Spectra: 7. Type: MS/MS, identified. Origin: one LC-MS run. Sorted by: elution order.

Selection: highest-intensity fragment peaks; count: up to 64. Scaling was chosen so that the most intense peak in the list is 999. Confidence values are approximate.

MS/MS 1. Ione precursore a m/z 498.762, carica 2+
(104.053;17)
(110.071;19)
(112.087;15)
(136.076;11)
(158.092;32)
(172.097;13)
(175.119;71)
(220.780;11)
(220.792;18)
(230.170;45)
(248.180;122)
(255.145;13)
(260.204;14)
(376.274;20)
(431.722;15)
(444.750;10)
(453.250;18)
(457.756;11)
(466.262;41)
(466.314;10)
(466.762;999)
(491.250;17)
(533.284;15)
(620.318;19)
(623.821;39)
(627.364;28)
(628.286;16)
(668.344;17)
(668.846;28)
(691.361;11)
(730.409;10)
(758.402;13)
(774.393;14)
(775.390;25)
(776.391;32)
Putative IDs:
* (+229.16)-M(+15.99)SLGGMR, highly likely
Elemental formula: C37[13C]4H74N11[15N]O12S2
Bond coverage: 4 of 6
Organism: Oceanidesulfovibrio marinus
Neutral mass: 995.509 Da
Fragment matches:
(104.053;17) [Imm-M]
(110.071;19) [?]
(112.087;15) [Imm-R-NH3]
(136.076;11) [?]
(158.092;32) [y1-NH3]
(172.097;13) [?]
(175.119;71) [y1]
(220.780;11) [?]
(220.792;18) [?]
(230.170;45) [cleaved tag]
(248.180;122) [?]
(255.145;13) [?]
(260.204;14) [?]
(376.274;20) [?]
(431.722;15) [?]
(444.750;10) [?]
(453.250;18) [?]
(457.756;11) [?]
(466.262;41) [?]
(466.314;10) [?]
(466.762;999) [precursor-CH4SO(2+)]
(491.250;17) [?]
(533.284;15) [y5]
(620.318;19) [y6]
(623.821;39) [?]
(627.364;28) [b5-CH4SO]
(628.286;16) [?]
(668.344;17) [?]
(668.846;28) [?]
(691.361;11) [b5]
(730.409;10) [?]
(758.402;13) [b6-CH4SO]
(774.393;14) [?]
(775.390;25) [?]
(776.391;32) [?]

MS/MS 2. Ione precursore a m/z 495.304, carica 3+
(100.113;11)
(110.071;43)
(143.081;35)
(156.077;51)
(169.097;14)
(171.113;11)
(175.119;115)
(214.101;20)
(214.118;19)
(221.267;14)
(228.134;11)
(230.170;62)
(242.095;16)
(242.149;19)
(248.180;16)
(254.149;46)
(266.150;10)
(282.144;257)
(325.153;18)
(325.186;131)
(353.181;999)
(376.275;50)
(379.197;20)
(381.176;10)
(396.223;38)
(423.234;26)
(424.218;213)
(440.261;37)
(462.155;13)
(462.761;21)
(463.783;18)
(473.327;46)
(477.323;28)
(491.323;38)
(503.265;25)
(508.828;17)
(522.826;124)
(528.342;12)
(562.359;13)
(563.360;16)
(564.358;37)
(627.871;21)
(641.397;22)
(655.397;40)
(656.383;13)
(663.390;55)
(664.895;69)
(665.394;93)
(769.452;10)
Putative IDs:
* (+229.16)-SGEIAK(+229.16)PPAR, highly likely
Elemental formula: C60[13C]8H116N16[15N]2O18
Bond coverage: 3 of 9
Organism: Oceanidesulfovibrio marinus
Neutral mass: 1482.890 Da
Fragment matches:
(100.113;11) [?]
(110.071;43) [?]
(143.081;35) [?]
(156.077;51) [?]
(169.097;14) [?]
(171.113;11) [?]
(175.119;115) [y1]
(214.101;20) [?]
(214.118;19) [?]
(221.267;14) [?]
(228.134;11) [?]
(230.170;62) [cleaved tag]
(242.095;16) [?]
(242.149;19) [?]
(248.180;16) [?]
(254.149;46) [?]
(266.150;10) [?]
(282.144;257) [?]
(325.153;18) [?]
(325.186;131) [?]
(353.181;999) [?]
(376.275;50) [?]
(379.197;20) [?]
(381.176;10) [?]
(396.223;38) [?]
(423.234;26) [y4-NH3]
(424.218;213) [?]
(440.261;37) [y4]
(462.155;13) [?]
(462.761;21) [?]
(463.783;18) [?]
(473.327;46) [?]
(477.323;28) [?]
(491.323;38) [y7(2+)]
(503.265;25) [b3]
(508.828;17) [?]
(522.826;124) [b6(2+)]
(528.342;12) [?]
(562.359;13) [?]
(563.360;16) [?]
(564.358;37) [?]
(627.871;21) [?]
(641.397;22) [?]
(655.397;40) [b9(2+)]
(656.383;13) [?]
(663.390;55) [?]
(664.895;69) [?]
(665.394;93) [?]
(769.452;10) [?]

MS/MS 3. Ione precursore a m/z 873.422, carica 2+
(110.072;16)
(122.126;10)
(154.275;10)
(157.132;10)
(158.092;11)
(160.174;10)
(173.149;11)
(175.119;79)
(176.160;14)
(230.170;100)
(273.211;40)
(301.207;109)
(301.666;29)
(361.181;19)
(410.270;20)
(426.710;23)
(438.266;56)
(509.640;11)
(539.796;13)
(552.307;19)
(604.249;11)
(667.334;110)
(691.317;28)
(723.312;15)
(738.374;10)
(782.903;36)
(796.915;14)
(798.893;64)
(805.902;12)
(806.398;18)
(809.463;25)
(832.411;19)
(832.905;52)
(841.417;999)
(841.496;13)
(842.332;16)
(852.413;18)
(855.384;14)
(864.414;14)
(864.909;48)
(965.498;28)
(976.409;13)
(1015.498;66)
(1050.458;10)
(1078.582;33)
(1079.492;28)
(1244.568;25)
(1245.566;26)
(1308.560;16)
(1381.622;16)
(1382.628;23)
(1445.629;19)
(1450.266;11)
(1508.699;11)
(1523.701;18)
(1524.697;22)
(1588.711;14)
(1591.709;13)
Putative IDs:
* (+229.16)-AHNDANILC(+57.02)M(+15.99)GER, almost certain
Elemental formula: C67[13C]4H117N22[15N]O24S2
Bond coverage: 10 of 12
Organism: Oceanidesulfovibrio marinus
Neutral mass: 1744.829 Da
Fragment matches:
(110.072;16) [Imm-H]
(122.126;10) [?]
(154.275;10) [?]
(157.132;10) [?]
(158.092;11) [y1-NH3]
(160.174;10) [?]
(173.149;11) [?]
(175.119;79) [y1]
(176.160;14) [?]
(230.170;100) [cleaved tag]
(273.211;40) [a1]
(301.207;109) [b1]
(301.666;29) [?]
(361.181;19) [y3]
(410.270;20) [a2]
(426.710;23) [b6(2+)]
(438.266;56) [b2]
(509.640;11) [?]
(539.796;13) [b8(2+)]
(552.307;19) [b3]
(604.249;11) [y5-CH4SO]
(667.334;110) [b4]
(691.317;28) [y12-CH4SO(2+)]
(723.312;15) [y12(2+)]
(738.374;10) [b5]
(782.903;36) [?]
(796.915;14) [?]
(798.893;64) [?]
(805.902;12) [?]
(806.398;18) [?]
(809.463;25) [?]
(832.411;19) [?]
(832.905;52) [?]
(841.417;999) [precursor-CH4SO(2+)]
(841.496;13) [?]
(842.332;16) [?]
(852.413;18) [b6]
(855.384;14) [?]
(864.414;14) [precursor-H2O(2+)]
(864.909;48) [precursor-NH3(2+)]
(965.498;28) [b7]
(976.409;13) [?]
(1015.498;66) [y9-CH4SO]
(1050.458;10) [?]
(1078.582;33) [b8]
(1079.492;28) [y9]
(1244.568;25) [y11-CH4SO]
(1245.566;26) [y11-CH4SO+i]
(1308.560;16) [y11]
(1381.622;16) [y12-CH4SO]
(1382.628;23) [y12-CH4SO+i]
(1445.629;19) [y12]
(1450.266;11) [?]
(1508.699;11) [?]
(1523.701;18) [?]
(1524.697;22) [?]
(1588.711;14) [?]
(1591.709;13) [?]

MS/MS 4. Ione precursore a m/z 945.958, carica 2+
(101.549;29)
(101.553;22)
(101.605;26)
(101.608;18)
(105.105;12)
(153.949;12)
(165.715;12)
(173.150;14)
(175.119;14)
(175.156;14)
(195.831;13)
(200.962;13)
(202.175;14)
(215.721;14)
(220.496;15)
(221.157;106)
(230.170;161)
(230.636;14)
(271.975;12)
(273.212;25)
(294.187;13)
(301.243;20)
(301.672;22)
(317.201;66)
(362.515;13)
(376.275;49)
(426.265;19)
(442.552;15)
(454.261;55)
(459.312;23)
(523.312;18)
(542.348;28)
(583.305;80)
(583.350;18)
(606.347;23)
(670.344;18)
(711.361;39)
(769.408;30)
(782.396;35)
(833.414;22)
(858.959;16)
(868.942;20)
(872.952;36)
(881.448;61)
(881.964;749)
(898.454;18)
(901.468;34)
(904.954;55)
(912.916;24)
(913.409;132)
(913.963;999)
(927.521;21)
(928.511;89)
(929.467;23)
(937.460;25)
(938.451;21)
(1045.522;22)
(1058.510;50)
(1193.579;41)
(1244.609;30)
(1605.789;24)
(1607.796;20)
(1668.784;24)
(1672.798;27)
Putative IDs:
* (+229.16)-SHEQAFEYM(+15.99)M(+15.99)K(+229.16), highly likely
Elemental formula: C77[13C]8H129N17[15N]2O25S2
Bond coverage: 10 of 10
Organism: Oceanidesulfovibrio marinus
Neutral mass: 1889.901 Da
Fragment matches:
(101.549;29) [?]
(101.553;22) [?]
(101.605;26) [?]
(101.608;18) [?]
(105.105;12) [?]
(153.949;12) [?]
(165.715;12) [?]
(173.150;14) [?]
(175.119;14) [?]
(175.156;14) [?]
(195.831;13) [?]
(200.962;13) [?]
(202.175;14) [?]
(215.721;14) [?]
(220.496;15) [?]
(221.157;106) [?]
(230.170;161) [cleaved tag]
(230.636;14) [?]
(271.975;12) [?]
(273.212;25) [?]
(294.187;13) [?]
(301.243;20) [?]
(301.672;22) [?]
(317.201;66) [b1]
(362.515;13) [?]
(376.275;49) [y1]
(426.265;19) [a2]
(442.552;15) [?]
(454.261;55) [b2]
(459.312;23) [y2-CH4SO]
(523.312;18) [y2]
(542.348;28) [?]
(583.305;80) [b3]
(583.350;18) [?]
(606.347;23) [y3-CH4SO]
(670.344;18) [y3]
(711.361;39) [b4]
(769.408;30) [y4-CH4SO]
(782.396;35) [b5]
(833.414;22) [y4]
(858.959;16) [?]
(868.942;20) [?]
(872.952;36) [?]
(881.448;61) [?]
(881.964;749) [?]
(898.454;18) [y5-CH4SO]
(901.468;34) [a6]
(904.954;55) [?]
(912.916;24) [?]
(913.409;132) [?]
(913.963;999) [precursor-CH4SO(2+)]
(927.521;21) [?]
(928.511;89) [?]
(929.467;23) [b6]
(937.460;25) [?]
(938.451;21) [?]
(1045.522;22) [y6-CH4SO]
(1058.510;50) [b7]
(1193.579;41) [?]
(1244.609;30) [y8-CH4SO]
(1605.789;24) [?]
(1607.796;20) [?]
(1668.784;24) [?]
(1672.798;27) [?]

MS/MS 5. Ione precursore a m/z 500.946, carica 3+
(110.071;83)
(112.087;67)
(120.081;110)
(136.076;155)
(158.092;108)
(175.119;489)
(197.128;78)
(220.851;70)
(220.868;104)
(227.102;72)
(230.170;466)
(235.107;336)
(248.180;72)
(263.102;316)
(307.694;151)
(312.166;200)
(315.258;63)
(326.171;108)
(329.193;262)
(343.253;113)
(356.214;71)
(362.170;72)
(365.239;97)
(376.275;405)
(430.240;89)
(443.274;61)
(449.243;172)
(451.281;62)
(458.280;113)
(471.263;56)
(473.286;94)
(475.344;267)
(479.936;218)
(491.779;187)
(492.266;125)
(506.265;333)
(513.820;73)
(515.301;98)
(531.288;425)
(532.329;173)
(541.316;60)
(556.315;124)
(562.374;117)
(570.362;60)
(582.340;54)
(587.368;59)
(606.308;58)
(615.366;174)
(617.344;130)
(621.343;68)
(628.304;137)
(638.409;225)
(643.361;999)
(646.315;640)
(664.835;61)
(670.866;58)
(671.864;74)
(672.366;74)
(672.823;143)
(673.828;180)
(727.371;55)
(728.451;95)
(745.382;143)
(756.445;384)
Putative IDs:
* (+229.16)-LDGQLVDTTPGR, almost certain
Elemental formula: C61[13C]4H110N17[15N]O22
Bond coverage: 10 of 11
Organism: Oceanidesulfovibrio marinus
Neutral mass: 1499.816 Da
Fragment matches:
(110.071;83) [?]
(112.087;67) [Imm-R-NH3]
(120.081;110) [?]
(136.076;155) [?]
(158.092;108) [y1-NH3]
(175.119;489) [y1]
(197.128;78) [?]
(220.851;70) [?]
(220.868;104) [?]
(227.102;72) [?]
(230.170;466) [cleaved tag]
(235.107;336) [?]
(248.180;72) [?]
(263.102;316) [?]
(307.694;151) [?]
(312.166;200) [y3-NH3]
(315.258;63) [a1]
(326.171;108) [?]
(329.193;262) [y3]
(343.253;113) [b1]
(356.214;71) [?]
(362.170;72) [?]
(365.239;97) [?]
(376.275;405) [?]
(430.240;89) [y4]
(443.274;61) [?]
(449.243;172) [?]
(451.281;62) [?]
(458.280;113) [b2]
(471.263;56) [?]
(473.286;94) [?]
(475.344;267) [?]
(479.936;218) [?]
(491.779;187) [?]
(492.266;125) [?]
(506.265;333) [?]
(513.820;73) [?]
(515.301;98) [b3]
(531.288;425) [y5]
(532.329;173) [?]
(541.316;60) [?]
(556.315;124) [?]
(562.374;117) [?]
(570.362;60) [?]
(582.340;54) [?]
(587.368;59) [?]
(606.308;58) [?]
(615.366;174) [a4]
(617.344;130) [?]
(621.343;68) [?]
(628.304;137) [y6-H2O]
(638.409;225) [?]
(643.361;999) [b4]
(646.315;640) [y6]
(664.835;61) [?]
(670.866;58) [?]
(671.864;74) [?]
(672.366;74) [?]
(672.823;143) [?]
(673.828;180) [?]
(727.371;55) [y7-H2O]
(728.451;95) [a5]
(745.382;143) [y7]
(756.445;384) [b5]

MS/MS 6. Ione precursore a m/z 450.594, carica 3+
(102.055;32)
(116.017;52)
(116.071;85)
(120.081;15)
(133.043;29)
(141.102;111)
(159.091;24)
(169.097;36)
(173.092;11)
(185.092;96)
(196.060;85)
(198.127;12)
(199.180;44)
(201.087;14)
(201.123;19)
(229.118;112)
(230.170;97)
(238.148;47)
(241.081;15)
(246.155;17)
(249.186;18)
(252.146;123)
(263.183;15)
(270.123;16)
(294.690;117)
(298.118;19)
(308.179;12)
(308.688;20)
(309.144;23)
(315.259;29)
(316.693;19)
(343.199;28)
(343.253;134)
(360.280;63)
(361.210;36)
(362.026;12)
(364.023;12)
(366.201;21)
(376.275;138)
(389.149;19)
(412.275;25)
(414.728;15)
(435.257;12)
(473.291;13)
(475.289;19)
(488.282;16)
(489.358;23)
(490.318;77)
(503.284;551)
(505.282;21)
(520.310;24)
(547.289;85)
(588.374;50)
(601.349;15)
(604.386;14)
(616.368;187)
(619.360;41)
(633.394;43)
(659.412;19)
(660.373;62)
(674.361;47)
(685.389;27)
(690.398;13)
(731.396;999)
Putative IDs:
* (+229.16)-MWLAENK(+229.16), highly likely
Elemental formula: C56[13C]8H102N12[15N]2O15S
Bond coverage: 6 of 6
Organism: Oceanidesulfovibrio marinus
Neutral mass: 1348.760 Da
Fragment matches:
(102.055;32) [Imm-E]
(116.017;52) [?]
(116.071;85) [?]
(120.081;15) [?]
(133.043;29) [?]
(141.102;111) [?]
(159.091;24) [Imm-W]
(169.097;36) [?]
(173.092;11) [?]
(185.092;96) [?]
(196.060;85) [?]
(198.127;12) [?]
(199.180;44) [?]
(201.087;14) [?]
(201.123;19) [?]
(229.118;112) [?]
(230.170;97) [cleaved tag]
(238.148;47) [?]
(241.081;15) [?]
(246.155;17) [?]
(249.186;18) [?]
(252.146;123) [?]
(263.183;15) [?]
(270.123;16) [?]
(294.690;117) [?]
(298.118;19) [?]
(308.179;12) [?]
(308.688;20) [?]
(309.144;23) [?]
(315.259;29) [?]
(316.693;19) [?]
(343.199;28) [?]
(343.253;134) [?]
(360.280;63) [?]
(361.210;36) [b1]
(362.026;12) [?]
(364.023;12) [?]
(366.201;21) [?]
(376.275;138) [y1]
(389.149;19) [?]
(412.275;25) [?]
(414.728;15) [?]
(435.257;12) [?]
(473.291;13) [y2-NH3]
(475.289;19) [?]
(488.282;16) [?]
(489.358;23) [?]
(490.318;77) [y2]
(503.284;551) [?]
(505.282;21) [?]
(520.310;24) [?]
(547.289;85) [b2]
(588.374;50) [?]
(601.349;15) [y3-H2O]
(604.386;14) [?]
(616.368;187) [?]
(619.360;41) [y3]
(633.394;43) [?]
(659.412;19) [?]
(660.373;62) [b3]
(674.361;47) [?]
(685.389;27) [?]
(690.398;13) [y4]
(731.396;999) [?]

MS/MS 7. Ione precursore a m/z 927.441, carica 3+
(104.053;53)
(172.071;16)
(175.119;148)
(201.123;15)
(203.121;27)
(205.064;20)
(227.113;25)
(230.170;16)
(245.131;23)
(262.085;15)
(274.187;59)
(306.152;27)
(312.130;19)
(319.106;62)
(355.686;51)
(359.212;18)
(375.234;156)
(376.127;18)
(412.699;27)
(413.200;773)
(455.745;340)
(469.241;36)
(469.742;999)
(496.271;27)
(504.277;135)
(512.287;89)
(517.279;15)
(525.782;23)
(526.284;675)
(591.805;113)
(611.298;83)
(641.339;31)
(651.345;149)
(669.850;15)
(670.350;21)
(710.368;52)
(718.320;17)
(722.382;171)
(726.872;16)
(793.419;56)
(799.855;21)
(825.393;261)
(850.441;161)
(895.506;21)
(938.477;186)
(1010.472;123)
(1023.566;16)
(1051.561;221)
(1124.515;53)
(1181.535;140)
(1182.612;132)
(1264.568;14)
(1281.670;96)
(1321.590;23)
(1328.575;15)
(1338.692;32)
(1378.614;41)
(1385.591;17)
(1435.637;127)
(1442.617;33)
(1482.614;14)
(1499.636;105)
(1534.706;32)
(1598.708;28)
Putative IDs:
* (+229.16)-EHDVDILMVGGGM(+15.99)GNC(+57.02)GAAFETVR, almost certain
Elemental formula: C113[13C]4H187N32[15N]O39S3
Bond coverage: 23 of 23
Organism: Oceanidesulfovibrio marinus
Neutral mass: 2779.301 Da
Fragment matches:
(104.053;53) [Imm-M]
(172.071;16) [internal GN]
(175.119;148) [y1]
(201.123;15) [internal TV]
(203.121;27) [?]
(205.064;20) [internal GM(+15.99)]
(227.113;25) [?]
(230.170;16) [cleaved tag]
(245.131;23) [internal LM]
(262.085;15) [internal GGM(+15.99)]
(274.187;59) [y2]
(306.152;27) [b3(2+)]
(312.130;19) [?]
(319.106;62) [internal M(+15.99)GN]
(355.686;51) [b4(2+)]
(359.212;18) [b1]
(375.234;156) [y3]
(376.127;18) [internal GM(+15.99)GN]
(412.699;27) [?]
(413.200;773) [b5(2+)]
(455.745;340) [?]
(469.241;36) [?]
(469.742;999) [b6(2+)]
(496.271;27) [b2]
(504.277;135) [y4]
(512.287;89) [?]
(517.279;15) [b7-H2O(2+)]
(525.782;23) [?]
(526.284;675) [b7(2+)]
(591.805;113) [b8(2+)]
(611.298;83) [b3]
(641.339;31) [b9(2+)]
(651.345;149) [y5]
(669.850;15) [b10(2+)]
(670.350;21) [b10(2+)+i]
(710.368;52) [b4]
(718.320;17) [?]
(722.382;171) [y6]
(726.872;16) [b12(2+)]
(793.419;56) [y7]
(799.855;21) [y16(2+)]
(825.393;261) [b5]
(850.441;161) [y8]
(895.506;21) [?]
(938.477;186) [b6]
(1010.472;123) [y9]
(1023.566;16) [a7]
(1051.561;221) [b7]
(1124.515;53) [y10]
(1181.535;140) [y11]
(1182.612;132) [b8]
(1264.568;14) [y12-CH4SO]
(1281.670;96) [b9]
(1321.590;23) [y13-CH4SO]
(1328.575;15) [y12]
(1338.692;32) [b10]
(1378.614;41) [y14-CH4SO]
(1385.591;17) [y13]
(1435.637;127) [y15-CH4SO]
(1442.617;33) [y14]
(1482.614;14) [y15-NH3]
(1499.636;105) [y15]
(1534.706;32) [y16-CH4SO]
(1598.708;28) [y16]

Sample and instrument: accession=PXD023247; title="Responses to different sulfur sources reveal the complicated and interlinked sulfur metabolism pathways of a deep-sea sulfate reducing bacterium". Origin (species): Oceanidesulfovibrio marinus. Cells lysed by sonication in 8 M urea; reduced, alkylated, trypsin digested; TMT labelled, pooled; high-pH reverse-phase fractionation; nanoLC-MS/MS on Q Exactive Plus, NSI positive mode, data-dependent acquisition. Sample details: run type: fraction series; strain: CS1; material: cells. Digest: trypsin. Spectra from Q Exactive Plus, fragmentation method HCD.